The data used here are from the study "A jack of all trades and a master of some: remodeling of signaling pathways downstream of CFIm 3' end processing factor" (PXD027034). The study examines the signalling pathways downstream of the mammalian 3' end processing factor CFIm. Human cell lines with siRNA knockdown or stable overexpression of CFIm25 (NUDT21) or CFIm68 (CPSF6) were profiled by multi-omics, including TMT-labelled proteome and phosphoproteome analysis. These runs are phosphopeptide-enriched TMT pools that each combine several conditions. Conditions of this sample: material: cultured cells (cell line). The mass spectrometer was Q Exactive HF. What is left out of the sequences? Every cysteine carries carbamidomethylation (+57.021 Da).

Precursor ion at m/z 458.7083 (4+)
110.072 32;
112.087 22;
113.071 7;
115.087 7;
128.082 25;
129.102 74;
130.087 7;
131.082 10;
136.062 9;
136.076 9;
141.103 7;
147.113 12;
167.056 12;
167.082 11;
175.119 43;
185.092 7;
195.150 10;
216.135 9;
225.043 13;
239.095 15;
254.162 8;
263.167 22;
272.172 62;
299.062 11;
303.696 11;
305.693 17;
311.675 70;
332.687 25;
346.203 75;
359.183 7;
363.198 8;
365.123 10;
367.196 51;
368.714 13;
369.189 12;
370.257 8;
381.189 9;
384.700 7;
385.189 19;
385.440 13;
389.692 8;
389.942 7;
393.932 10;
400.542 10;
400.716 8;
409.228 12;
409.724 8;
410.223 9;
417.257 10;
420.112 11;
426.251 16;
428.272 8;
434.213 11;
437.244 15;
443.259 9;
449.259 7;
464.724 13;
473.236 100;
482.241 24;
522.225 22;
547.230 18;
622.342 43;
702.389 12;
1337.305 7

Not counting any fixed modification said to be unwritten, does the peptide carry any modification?
Yes, the peptide is modified: phosphorylation on S6 and phosphorylation on S10.

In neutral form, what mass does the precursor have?
1830.804 Da; that is (m/z − 1.00728) times 4.

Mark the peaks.
imm. H (110.07); imm. R-NH3 (112.09); y1 (175.12); y4++ (263.17); b5++ (332.69); y6-H3PO4++ (346.20); b6-H3PO4++ (367.20); y3 (428.27); precursor-H3PO4++++ (434.21); b8-H3PO4++ (473.24); b8++ (522.23)

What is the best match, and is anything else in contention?
RVRHDS[Phospho]PDPS[Phospho]PPRR
Conf.: 98%

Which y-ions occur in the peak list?
y1, y3 and y4.

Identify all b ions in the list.
b5 and b8.

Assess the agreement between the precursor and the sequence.
The m/z should be 458.7083 in theory, so the error is +0.1 ppm.

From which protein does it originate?
BUD13 homolog (BUD13, Q9BRD0), residues 217 to 230.